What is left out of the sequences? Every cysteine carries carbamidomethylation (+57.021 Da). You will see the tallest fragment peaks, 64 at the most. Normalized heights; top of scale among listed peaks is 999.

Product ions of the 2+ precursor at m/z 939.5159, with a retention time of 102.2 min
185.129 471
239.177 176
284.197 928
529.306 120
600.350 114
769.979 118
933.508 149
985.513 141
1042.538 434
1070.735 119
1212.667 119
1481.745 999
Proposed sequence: LAVIPGDGIGPEVIAEAEK (very likely)
Formula: C84H140N20O28 | Calculated monoisotopic mass: 1877.0146 Da | Mass error: +1.4 ppm | Backbone bonds with an ion: 5 of 18 | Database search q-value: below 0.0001
Matched peaks:
ion	m/z
y15	1481.745
b3	284.197
b2	185.129
y10	1042.538
y9	985.513

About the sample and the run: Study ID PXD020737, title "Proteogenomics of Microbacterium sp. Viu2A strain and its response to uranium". The specimen is from Microbacterium sp. Recorded for this sample: strain: Viu2A. The digest was prepared with trypsin. Tandem mass spectra were obtained on Q Exactive HF.